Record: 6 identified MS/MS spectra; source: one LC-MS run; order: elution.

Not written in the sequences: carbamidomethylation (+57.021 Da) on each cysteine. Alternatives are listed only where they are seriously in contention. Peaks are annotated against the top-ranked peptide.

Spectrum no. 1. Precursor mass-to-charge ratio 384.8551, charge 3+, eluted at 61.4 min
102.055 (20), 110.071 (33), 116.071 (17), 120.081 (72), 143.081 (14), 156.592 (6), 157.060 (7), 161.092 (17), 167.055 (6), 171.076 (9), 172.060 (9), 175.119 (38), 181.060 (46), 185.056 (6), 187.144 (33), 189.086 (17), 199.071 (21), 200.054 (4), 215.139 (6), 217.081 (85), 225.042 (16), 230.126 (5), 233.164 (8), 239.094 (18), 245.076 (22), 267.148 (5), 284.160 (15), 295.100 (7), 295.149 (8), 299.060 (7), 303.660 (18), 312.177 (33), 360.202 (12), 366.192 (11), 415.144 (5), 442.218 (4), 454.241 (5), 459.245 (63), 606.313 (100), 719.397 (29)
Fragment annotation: y1 +R = 175.119 | y2 +H = 312.177 | y2²⁺ = 156.592 | y3 +F = 459.245 | y3²⁺ = 230.126 | y4 +F = 606.313 | y4²⁺ = 303.660 | y5 +I = 719.397 | y5²⁺ = 360.202 | y7²⁺ +ST = 454.241 | b2 +DE = 245.076 | y2-NH3 = 295.149 | y3-NH3 = 442.218 | b4-H2O = 415.144 | a2 = 217.081 | internal ST-CO = 161.092 | internal ST-H2O = 171.076 | internal TI-CO = 187.144 | internal ST = 189.086 | internal TI = 215.139 | immonium E = 102.055 | immonium H = 110.071 | immonium F = 120.081
Shortlist:
* DESTIFFHR at M+1 (99%)
Molecular formula: C52H74N14O16
Explained intensity: 75%

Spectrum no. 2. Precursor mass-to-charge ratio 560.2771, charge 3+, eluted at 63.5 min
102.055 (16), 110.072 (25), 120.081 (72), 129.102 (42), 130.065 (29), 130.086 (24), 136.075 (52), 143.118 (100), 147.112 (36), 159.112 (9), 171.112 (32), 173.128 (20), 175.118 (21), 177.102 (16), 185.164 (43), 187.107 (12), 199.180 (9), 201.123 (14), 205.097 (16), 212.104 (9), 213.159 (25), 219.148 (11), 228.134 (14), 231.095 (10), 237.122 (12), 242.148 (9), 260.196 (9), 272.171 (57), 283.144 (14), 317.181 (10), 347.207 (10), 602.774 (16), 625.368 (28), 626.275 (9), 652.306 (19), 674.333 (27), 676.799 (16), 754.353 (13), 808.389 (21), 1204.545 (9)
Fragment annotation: y1 +K = 147.112 | y6 = 674.333 | y10 = 1204.545 | y10²⁺ = 602.774 | y11²⁺ +V = 652.306 | y13²⁺ +GF = 754.353 | b2 +GI = 171.112 | b3 +G = 228.134 | y1-H2O = 129.102 | y1-NH3 = 130.086 | a2 = 143.118 | internal SV-CO = 159.112 | internal VT-CO = 173.128 | internal GF-CO = 177.102 | internal SV = 187.107 | internal VT = 201.123 | internal GF = 205.097 | immonium E = 102.055 | immonium H = 110.072 | immonium F = 120.081 | immonium Y = 136.075
Shortlist:
* GIGFVTYEHPESVDK at M+1 (90%)
Molecular formula: C76H112N18O25
Explained intensity: 62%

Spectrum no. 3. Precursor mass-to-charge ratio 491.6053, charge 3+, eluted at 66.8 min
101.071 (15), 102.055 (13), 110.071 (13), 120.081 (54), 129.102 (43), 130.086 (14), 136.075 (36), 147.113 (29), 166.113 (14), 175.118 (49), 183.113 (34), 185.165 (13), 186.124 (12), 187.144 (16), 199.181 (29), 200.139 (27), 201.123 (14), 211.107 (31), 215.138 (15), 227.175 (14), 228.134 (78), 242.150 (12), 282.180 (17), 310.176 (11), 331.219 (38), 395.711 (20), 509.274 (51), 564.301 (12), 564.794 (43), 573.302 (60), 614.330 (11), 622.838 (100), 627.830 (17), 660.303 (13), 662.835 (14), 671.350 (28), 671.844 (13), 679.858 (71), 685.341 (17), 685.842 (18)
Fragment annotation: y1 +R = 175.118 | y2 +R = 331.219 | y2²⁺ = 166.113 | y7²⁺ = 395.711 | y9²⁺ +NI = 509.274 | y10²⁺ +Q = 573.302 | y11²⁺ +V = 622.838 | y12²⁺ +N = 679.858 | b2 +LN = 228.134 | y6-NH3 = 660.303 | y10-H2O²⁺ = 564.301 | y10-NH3²⁺ = 564.794 | y11-NH3²⁺ = 614.330 | y12-NH3²⁺ = 671.350 | b2-NH3 = 211.107 | b3-NH3 = 310.176 | a2 = 200.139 | internal LS-H2O = 183.113 | internal IL-CO = 199.181 | internal LS = 201.123 | internal IL = 227.175 | immonium Q = 101.071
Shortlist:
* LNVQNILSSGDRR at M+1 (99%)
Molecular formula: C60H106N22O21
Explained intensity: 68%

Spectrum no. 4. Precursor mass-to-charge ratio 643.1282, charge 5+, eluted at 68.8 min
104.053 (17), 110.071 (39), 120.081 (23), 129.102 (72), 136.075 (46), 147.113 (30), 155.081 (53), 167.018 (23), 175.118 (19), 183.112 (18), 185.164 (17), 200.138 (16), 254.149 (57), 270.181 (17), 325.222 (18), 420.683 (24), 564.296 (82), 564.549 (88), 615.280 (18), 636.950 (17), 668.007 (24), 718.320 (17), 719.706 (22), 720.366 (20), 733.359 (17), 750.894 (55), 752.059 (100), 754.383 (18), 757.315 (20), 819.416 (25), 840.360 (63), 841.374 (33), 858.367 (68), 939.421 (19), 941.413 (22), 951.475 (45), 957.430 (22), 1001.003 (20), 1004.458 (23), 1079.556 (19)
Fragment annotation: y1 +K = 147.113 | y6 = 733.359 | y14²⁺ = 750.894 | y15²⁺ +H = 819.416 | y17²⁺ +YT = 951.475 | y18²⁺ +V = 1001.003 | y20³⁺ +GV = 719.706 | y21³⁺ +P = 752.059 | b7 = 757.315 | b8 +T = 858.367 | b9 +V = 957.430 | y1-H2O = 129.102 | b8-H2O = 840.360 | b8-H2O²⁺ = 420.683 | b9-H2O = 939.421 | internal PG = 155.081 | internal VPG = 254.149 | immonium H = 110.071 | immonium Y = 136.075
Shortlist:
* AGHVNYDTVPGVVYTHPEVASVGKTEEQVK at M+1 (90%)
Molecular formula: C142H220N38O47
Explained intensity: 59%

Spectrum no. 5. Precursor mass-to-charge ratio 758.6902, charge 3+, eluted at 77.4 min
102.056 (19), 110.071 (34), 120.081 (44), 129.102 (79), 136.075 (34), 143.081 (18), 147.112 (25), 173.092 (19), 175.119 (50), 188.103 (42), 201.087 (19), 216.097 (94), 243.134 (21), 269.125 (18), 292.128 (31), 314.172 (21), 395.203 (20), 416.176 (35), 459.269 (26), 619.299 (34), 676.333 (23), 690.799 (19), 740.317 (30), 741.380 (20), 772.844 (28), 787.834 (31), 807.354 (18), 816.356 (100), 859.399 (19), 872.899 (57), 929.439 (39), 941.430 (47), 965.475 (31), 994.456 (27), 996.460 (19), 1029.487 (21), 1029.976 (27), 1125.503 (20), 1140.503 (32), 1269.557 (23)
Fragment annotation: y1 +R = 175.119 | y3 +YG = 395.203 | y7 = 859.399 | y8 +H = 996.460 | y10 +GS = 1140.503 | y11 +E = 1269.557 | y13²⁺ +FQ = 772.844 | y14²⁺ +S = 816.356 | y15²⁺ +I = 872.899 | y16²⁺ +L = 929.439 | y18²⁺ +AE = 1029.487 | b2 +NT = 216.097 | b4 +AE = 416.176 | y12-NH3²⁺ = 690.799 | y14-H2O²⁺ = 807.354 | b3-H2O = 269.125 | a2 = 188.103 | internal TA = 173.092 | internal AE = 201.087 | internal EL = 243.134 | internal AEL = 314.172 | immonium E = 102.056 | immonium H = 110.071 | immonium F = 120.081 | immonium Y = 136.075
Shortlist:
* NTAELISFQEGSHTSFEYGR at M+1 (99%)
Molecular formula: C99H145N27O35
Explained intensity: 64%

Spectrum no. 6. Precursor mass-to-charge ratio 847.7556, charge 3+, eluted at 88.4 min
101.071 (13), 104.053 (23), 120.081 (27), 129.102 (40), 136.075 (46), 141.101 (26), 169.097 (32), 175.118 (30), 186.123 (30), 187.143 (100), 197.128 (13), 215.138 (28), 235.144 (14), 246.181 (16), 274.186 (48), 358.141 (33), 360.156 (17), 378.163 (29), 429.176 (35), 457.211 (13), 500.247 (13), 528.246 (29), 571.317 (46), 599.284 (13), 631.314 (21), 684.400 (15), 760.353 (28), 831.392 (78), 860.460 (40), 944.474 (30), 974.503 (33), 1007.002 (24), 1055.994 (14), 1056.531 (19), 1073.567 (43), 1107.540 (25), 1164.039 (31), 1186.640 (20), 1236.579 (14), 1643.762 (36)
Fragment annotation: y1 +R = 175.118 | y2 +V = 274.186 | y5 +NQD = 631.314 | y6 +E = 760.353 | y7 +A = 831.392 | y8 +L = 944.474 | y9 +Y = 1107.540 | y10 +E = 1236.579 | y13 +PFY = 1643.762 | y17²⁺ = 1007.002 | y18²⁺ +V = 1056.531 | b2 +AP = 169.097 | b4 +ME = 429.176 | b5 +V = 528.246 | b6 +A = 599.284 | y4-NH3 = 500.247 | a2 = 141.101 | internal GK = 186.123 | internal PME = 358.141 | internal MEV = 360.156 | internal PMEV = 457.211 | immonium Q = 101.071 | immonium M = 104.053 | immonium F = 120.081 | immonium Y = 136.075
Shortlist:
* APMEVALGKPFYEYLAENQDVR at M+1 (99%)
Molecular formula: C115H174N28O35S
Explained intensity: 59%

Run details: Sample organism: Marchantia polymorpha. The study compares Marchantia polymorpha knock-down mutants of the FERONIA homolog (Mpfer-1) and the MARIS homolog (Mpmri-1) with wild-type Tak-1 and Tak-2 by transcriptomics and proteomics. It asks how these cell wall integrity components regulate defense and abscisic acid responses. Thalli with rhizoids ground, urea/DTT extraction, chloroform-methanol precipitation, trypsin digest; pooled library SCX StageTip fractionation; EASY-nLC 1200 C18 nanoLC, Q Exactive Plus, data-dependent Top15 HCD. The sample: run type: fraction series; material: thallus with rhizoids; pooled conditions: Tak-1, Tak-2, Mpfer-1, Mpmri-1; extract: strong cation exchange fractionation; fraction: SCX fraction 8. Digestion protease: trypsin. Fragmentation: HCD; instrument: Q Exactive Plus.